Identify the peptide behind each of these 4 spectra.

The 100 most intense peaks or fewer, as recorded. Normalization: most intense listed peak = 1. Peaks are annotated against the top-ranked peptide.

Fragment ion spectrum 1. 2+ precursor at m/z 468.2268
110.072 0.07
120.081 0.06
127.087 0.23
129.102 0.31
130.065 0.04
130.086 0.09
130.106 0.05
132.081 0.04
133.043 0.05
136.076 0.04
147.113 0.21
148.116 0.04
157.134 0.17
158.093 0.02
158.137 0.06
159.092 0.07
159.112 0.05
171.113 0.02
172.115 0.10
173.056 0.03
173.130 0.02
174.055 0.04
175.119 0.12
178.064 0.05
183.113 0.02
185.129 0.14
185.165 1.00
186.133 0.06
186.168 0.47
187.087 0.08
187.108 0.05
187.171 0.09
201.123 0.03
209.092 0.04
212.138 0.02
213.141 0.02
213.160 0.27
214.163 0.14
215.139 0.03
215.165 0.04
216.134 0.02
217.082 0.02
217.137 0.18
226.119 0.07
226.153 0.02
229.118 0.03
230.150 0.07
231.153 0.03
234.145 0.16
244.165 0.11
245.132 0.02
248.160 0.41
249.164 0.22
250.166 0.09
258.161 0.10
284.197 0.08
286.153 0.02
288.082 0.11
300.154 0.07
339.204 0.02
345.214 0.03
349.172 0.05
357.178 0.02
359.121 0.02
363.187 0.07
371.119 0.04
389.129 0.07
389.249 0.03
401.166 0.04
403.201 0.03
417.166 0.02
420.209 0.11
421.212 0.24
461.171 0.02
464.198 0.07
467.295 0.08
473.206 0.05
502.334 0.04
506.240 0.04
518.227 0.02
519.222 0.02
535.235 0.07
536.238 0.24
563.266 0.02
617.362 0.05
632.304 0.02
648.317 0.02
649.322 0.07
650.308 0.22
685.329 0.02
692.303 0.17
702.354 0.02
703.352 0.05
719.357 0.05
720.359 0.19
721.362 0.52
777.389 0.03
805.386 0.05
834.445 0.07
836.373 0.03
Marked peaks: 147.113 is y1 +K | 234.145 is y2 +S | 349.172 is y3 +D | 464.198 is y4 +D | 563.266 is y5 +V | 836.373 is y7 +WS | 286.153 is b2 +VW | 129.102 is y1-18 | 130.086 is y1-17 | 216.134 is y2-18 | 258.161 is a2 | 159.092 is imm W | 130.106 is y1-18 M+1 | 148.116 is y1 M+1
Proposed peptide: VWSVDDSK (0.90)
PTMs: none
Error: -0.6 ppm
Share of listed intensity explained: 13%
Residues the ladder does not order: none

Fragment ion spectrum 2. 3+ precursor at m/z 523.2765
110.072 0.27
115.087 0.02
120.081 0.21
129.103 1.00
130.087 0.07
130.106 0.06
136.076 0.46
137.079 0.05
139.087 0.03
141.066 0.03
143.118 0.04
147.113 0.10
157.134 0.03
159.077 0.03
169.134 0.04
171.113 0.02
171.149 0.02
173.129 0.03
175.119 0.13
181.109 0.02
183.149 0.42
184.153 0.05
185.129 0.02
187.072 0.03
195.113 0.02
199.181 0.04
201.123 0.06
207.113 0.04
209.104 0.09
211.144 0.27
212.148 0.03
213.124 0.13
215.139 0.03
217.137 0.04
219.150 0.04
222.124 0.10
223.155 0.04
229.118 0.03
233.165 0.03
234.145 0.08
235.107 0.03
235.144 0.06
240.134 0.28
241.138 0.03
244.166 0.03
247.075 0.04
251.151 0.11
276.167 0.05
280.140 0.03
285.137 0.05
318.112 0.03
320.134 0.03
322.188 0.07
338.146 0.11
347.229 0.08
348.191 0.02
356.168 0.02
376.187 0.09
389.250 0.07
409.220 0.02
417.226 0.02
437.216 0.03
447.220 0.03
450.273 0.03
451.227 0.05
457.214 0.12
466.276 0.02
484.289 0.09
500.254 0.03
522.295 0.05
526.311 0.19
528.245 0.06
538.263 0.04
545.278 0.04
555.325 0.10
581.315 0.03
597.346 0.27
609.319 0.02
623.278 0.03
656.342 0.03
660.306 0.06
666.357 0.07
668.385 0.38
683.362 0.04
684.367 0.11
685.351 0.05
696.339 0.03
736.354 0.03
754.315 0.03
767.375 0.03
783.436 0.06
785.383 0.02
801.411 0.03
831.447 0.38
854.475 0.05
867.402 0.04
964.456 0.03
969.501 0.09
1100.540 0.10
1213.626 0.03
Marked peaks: 147.113 is y1 +K | 234.145 is y2 +S | 347.229 is y3 +L | 484.289 is y4 +H | 555.325 is y5 +A | 684.367 is y6 +E | 783.436 is y7 +V | 854.475 is y8 +A | 969.501 is y9 +D | 1100.540 is y10 +M | 1213.626 is y11 +L | 785.383 is b7 | 129.103 is y1-18 | 130.087 is y1-17 | 466.276 is y4-18 | 666.357 is y6-18 | 240.134 is b2-18 | 450.273 is b4-18 | 581.315 is b5-18 | 696.339 is b6-18 | 767.375 is b7-18 | 318.112 is internal-MDA | 320.134 is internal-EAH-18 | 322.188 is internal-AHL | 338.146 is internal-EAH | 409.220 is internal-AHLS | 437.216 is internal-VEAH | 451.227 is internal-EAHL | 457.214 is internal-PLMD | 528.245 is internal-PLMDA | 110.072 is imm H | 130.106 is y1-18 M+1 | 241.138 is b2-18 M+1
Proposed peptide: EKPLMDAVEAHLSK (0.99)
PTMs: none
Error: +0.1 ppm
Share of listed intensity explained: 40%
Residues the ladder does not order: E1-P3

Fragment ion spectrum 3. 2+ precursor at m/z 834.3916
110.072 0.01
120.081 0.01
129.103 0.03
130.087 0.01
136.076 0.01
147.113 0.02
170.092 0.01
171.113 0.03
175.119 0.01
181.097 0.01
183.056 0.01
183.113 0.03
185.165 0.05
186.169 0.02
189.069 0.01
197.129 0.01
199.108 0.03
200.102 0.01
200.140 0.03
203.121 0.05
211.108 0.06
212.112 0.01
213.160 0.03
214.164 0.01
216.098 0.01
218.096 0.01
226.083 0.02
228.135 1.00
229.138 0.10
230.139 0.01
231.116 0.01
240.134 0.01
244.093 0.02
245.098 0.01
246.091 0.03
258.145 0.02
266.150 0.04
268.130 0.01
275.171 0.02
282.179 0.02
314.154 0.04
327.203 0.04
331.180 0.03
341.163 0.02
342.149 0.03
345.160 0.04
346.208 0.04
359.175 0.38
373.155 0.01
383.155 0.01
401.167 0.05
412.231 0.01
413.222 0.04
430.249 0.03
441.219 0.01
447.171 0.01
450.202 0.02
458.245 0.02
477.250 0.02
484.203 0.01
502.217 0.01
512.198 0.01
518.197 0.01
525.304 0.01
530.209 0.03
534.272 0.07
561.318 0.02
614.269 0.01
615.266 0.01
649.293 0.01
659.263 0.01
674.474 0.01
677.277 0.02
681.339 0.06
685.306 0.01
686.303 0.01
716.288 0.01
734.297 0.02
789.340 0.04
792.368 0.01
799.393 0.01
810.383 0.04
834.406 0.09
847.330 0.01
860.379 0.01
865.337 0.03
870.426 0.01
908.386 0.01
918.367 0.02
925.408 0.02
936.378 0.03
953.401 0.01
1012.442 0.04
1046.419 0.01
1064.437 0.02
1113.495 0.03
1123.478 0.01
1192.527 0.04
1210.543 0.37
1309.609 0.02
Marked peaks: 147.113 is y1 +K | 275.171 is y2 +Q | 346.208 is y3 +A | 477.250 is y4 +M | 534.272 is y5 +G | 681.339 is y6 +F | 810.383 is y7 +E | 925.408 is y8 +D | 1012.442 is y9 +S | 1113.495 is y10 +T | 1210.543 is y11 +P | 1309.609 is y12 +V | 228.135 is b2 +LN | 359.175 is b3 +M | 458.245 is b4 +V | 129.103 is y1-18 | 130.087 is y1-17 | 258.145 is y2-17 | 792.368 is y7-18 | 908.386 is y8-17 | 1192.527 is y11-18 | 211.108 is b2-17 | 341.163 is b3-18 | 342.149 is b3-17 | 441.219 is b4-17 | 200.140 is a2 | 331.180 is a3 | 430.249 is a4 | 171.113 is internal-PT-28 | 181.097 is internal-PT-18 | 189.069 is internal-GM | 197.129 is internal-VP | 199.108 is internal-PT | 200.102 is internal-AQ | 203.121 is internal-MV-28 | 218.096 is internal-NM-28 | 231.116 is internal-MV | 246.091 is internal-NM | 345.160 is internal-NMV | 401.167 is internal-PTSD | 530.209 is internal-PTSDE | 677.277 is internal-PTSDEF | 120.081 is imm F | 212.112 is b2-17 M+1 | 229.138 is b2 M+1 | 230.139 is b2 M+2
Proposed peptide: LNMVPTSDEFGMAQK (0.99)
PTMs: none
Error: -0.5 ppm
Share of listed intensity explained: 76%
Residues the ladder does not order: L1-N2

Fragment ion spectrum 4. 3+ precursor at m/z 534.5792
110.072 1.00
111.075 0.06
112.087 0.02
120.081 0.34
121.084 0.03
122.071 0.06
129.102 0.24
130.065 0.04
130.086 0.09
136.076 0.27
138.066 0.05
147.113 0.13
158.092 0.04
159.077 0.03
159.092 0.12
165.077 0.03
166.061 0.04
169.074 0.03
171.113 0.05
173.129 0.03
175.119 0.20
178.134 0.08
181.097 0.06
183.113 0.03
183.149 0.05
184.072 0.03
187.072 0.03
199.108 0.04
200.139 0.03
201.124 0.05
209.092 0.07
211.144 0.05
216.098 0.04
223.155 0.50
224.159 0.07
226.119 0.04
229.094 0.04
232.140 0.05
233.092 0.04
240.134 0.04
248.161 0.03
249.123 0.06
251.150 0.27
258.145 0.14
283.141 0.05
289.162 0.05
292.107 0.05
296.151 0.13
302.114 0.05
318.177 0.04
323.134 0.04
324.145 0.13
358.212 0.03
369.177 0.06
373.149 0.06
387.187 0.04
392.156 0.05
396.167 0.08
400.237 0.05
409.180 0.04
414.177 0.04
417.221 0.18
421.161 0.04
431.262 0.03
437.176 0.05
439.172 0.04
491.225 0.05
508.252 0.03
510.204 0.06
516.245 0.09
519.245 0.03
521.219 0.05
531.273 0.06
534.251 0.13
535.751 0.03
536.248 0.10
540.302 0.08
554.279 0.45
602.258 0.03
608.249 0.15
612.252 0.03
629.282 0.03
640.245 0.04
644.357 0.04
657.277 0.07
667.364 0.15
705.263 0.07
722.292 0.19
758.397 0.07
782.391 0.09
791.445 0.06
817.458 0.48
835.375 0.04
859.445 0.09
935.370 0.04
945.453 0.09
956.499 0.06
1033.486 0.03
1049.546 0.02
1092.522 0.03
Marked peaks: 175.119 is y1 +R | 289.162 is y2 +N | 417.221 is y3 +Q | 554.279 is y4 +H | 667.364 is y5 +I | 782.391 is y6 +D | 945.453 is y7 +Y | 1092.522 is y8 +F | 324.145 is b2 +HW | 439.172 is b3 +D | 510.204 is b4 +A | 657.277 is b5 +F | 935.370 is b7 +YD | 158.092 is y1-17 | 421.161 is b3-18 | 296.151 is a2 | 629.282 is a5 | 373.149 is internal-WDA | 110.072 is imm H | 112.087 is imm R-17 | 120.081 is imm F | 136.076 is imm Y | 159.092 is imm W | 111.075 is imm H M+1 | 121.084 is imm F M+1
Proposed peptide: HWDAFYDIHQNR (0.99)
PTMs: none
Error: -0.8 ppm
Share of listed intensity explained: 41%
Residues the ladder does not order: H1-W2

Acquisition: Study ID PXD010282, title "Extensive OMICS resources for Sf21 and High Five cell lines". Organisms in this study: Spodoptera frugiperda and Trichoplusia ni. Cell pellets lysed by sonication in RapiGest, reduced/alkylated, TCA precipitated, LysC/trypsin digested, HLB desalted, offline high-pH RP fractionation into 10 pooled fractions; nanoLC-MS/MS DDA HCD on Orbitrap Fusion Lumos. Protease for the digest: trypsin. The software merged each recognised isotope cluster into one peak at charge 1.